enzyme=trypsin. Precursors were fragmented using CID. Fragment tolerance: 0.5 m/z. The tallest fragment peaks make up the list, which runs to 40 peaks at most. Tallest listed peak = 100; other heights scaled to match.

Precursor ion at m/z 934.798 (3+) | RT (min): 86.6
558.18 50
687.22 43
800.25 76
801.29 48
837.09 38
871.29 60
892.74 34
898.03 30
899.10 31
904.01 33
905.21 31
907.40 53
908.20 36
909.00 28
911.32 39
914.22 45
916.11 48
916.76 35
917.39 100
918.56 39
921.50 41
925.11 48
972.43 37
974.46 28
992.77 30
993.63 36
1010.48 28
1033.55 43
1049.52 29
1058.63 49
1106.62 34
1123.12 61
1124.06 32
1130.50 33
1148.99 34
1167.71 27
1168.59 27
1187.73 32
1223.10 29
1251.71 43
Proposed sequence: DKYSGVTYADLFQLASATAIEEAGGPK
Confidence: highly likely
Modified residues: none | Elemental formula: C125H192N30O43 | Theoretical neutral mass: 2801.3760 Da | Residues the ladder does not order: D1-Y8, A9-A15, S16-A17, G25-K27
What each peak is:
558.18,y6+
687.22,y7+
800.25,y8+
837.09,b15++
871.29,y9+
914.22,b8+
916.11,b17++
972.43,y10+
992.77,b19-H2O++
1049.52,b20-H2O++
1058.63,b20++
1123.12,b21++
1130.50,y12+
1187.73,b22++
1223.10,b23++
1251.71,b24++